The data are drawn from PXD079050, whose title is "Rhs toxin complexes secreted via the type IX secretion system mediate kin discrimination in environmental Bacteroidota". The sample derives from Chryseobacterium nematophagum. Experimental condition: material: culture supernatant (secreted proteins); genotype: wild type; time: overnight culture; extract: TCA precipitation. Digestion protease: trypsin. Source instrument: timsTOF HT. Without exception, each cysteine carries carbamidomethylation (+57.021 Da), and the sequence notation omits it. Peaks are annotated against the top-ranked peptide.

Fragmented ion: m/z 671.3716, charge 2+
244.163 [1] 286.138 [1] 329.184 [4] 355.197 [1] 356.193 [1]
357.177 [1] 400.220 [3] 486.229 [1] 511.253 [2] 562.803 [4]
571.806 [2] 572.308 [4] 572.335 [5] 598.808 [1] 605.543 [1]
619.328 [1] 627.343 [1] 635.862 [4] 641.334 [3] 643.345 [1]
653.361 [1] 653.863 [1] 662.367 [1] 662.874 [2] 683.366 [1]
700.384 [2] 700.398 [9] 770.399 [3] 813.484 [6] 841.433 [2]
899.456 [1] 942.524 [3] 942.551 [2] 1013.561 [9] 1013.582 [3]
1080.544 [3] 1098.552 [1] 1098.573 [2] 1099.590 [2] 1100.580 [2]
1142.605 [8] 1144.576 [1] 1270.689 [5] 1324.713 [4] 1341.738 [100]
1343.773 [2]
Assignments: 1341.74 p, 700.40 y6, 1013.56 y9, 1142.61 y10, 813.48 y7, 1270.69 y11, 572.34 y5, 562.80 y10-H2O++, 329.18 b3, 635.86 y11++, 770.40 b7, 942.52 y8, 400.22 b4, 511.25 b5-H2O, 1098.57 b10, 571.81 y10++, 841.43 b8, 683.37 y6-NH3, 662.37 p-H2O++, 627.34 y11-NH3++, 244.16 y2, 355.20 y3-H2O
Best candidate: AKEAELQAKQ(+0.98)PK (98%)
PTMs: deamidation on Q10
Elemental formula: C58H100N16O20
Theoretical neutral mass: 1340.7300 Da
Explained intensity: 79%
Backbone bonds with an ion: 9 of 11
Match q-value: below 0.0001